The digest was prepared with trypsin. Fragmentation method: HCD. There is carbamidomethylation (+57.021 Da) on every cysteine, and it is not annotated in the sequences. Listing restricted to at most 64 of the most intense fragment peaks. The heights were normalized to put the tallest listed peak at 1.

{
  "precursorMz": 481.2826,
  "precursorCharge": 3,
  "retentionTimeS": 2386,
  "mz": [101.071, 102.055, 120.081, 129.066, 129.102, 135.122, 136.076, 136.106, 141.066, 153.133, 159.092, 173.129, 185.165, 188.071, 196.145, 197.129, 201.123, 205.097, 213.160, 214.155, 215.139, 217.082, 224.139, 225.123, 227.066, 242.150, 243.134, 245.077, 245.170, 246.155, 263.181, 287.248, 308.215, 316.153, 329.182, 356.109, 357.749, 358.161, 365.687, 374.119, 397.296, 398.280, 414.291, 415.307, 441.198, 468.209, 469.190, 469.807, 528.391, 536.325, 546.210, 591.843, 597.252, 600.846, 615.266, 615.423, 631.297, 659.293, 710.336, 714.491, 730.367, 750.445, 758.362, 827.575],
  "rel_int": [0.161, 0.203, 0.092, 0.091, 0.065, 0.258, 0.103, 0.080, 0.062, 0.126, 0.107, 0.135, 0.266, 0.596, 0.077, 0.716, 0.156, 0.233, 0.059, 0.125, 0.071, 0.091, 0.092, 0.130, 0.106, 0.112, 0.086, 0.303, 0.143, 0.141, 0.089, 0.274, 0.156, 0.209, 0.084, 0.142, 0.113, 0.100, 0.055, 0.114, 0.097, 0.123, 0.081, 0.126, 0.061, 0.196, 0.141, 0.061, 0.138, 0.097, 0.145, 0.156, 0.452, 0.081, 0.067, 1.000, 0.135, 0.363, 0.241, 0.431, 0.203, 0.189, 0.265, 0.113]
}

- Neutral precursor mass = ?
  1440.826 Da, found by subtracting 1.00728 from the m/z and multiplying the difference by 3.

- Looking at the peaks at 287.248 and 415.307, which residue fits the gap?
  The step is 128.059; glutamine (Q) has residue mass 128.059 and matches it.

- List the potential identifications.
  QLEDELVSLQK(+6.02)K(+6.02), probability 99%

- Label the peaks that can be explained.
  615.42 (y5), 597.25 (b5-H2O), 714.49 (y6), 245.08 (int ED), 287.25 (y2), 185.17 (int LV-CO), 135.12 (y1-H2O), 710.34 (b6-H2O), 102.06 (E immonium), 468.21 (b4-H2O), 101.07 (a1), 591.84 (y10-H2O^2+), 201.12 (int SL), 308.22 (y5^2+), 356.11 (int EDE-H2O), 469.19 (b4-NH3), 528.39 (y4), 173.13 (int SL-CO), 225.12 (b2-NH3), 153.13 (y1), 415.31 (y3), 214.16 (a2), 398.28 (y3-NH3), 374.12 (int EDE), 827.58 (y7), 357.75 (y6^2+), 242.15 (b2), 227.07 (int ED-H2O), 358.16 (int LED), 397.30 (y3-H2O), 536.33 (y9^2+), 224.14 (b2-H2O), 217.08 (int ED-CO), 263.18 (int QK(+6.02)), 243.13 (int LE), 329.18 (int SLQ), 414.29 (y7^2+), 600.85 (y10^2+), 136.11 (y1-NH3), 215.14 (int LE-CO), 615.27 (b5), 469.81 (y8-H2O^2+), 213.16 (int LV)